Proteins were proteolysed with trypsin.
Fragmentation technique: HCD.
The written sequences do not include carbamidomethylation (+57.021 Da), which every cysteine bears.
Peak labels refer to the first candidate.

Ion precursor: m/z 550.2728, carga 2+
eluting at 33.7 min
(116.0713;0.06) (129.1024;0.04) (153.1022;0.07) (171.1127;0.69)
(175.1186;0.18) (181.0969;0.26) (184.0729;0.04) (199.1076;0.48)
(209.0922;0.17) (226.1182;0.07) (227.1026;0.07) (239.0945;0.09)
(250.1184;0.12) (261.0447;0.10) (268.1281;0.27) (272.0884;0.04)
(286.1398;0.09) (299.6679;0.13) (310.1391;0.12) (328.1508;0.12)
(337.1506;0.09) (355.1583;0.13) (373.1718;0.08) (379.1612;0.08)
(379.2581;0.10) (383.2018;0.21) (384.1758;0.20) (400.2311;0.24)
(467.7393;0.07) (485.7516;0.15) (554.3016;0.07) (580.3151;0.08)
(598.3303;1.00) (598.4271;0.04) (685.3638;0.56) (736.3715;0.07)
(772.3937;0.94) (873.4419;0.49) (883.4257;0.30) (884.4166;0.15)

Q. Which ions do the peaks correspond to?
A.
mz,ion
175.1186,y1 +R
400.2311,y3 +PQ
598.3303,y5 +PT
299.6679,y5 2+
685.3638,y6 +S
772.3937,y7 +S
873.4419,y8 +T
485.7516,y9 2+ +P
227.1026,b2 +(ac)-SP
328.1508,b3 +T
383.2018,y3-NH3
580.3151,y5-H2O
209.0922,b2-H2O
310.1391,b3-H2O
199.1076,a2
226.1182,int(PQ)
268.1281,int(PTS-H2O)
286.1398,int(PTS)
373.1718,int(PTSS)

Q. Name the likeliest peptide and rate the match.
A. (ac)-SPTSSPTPQR
Estimated confidence: 0.99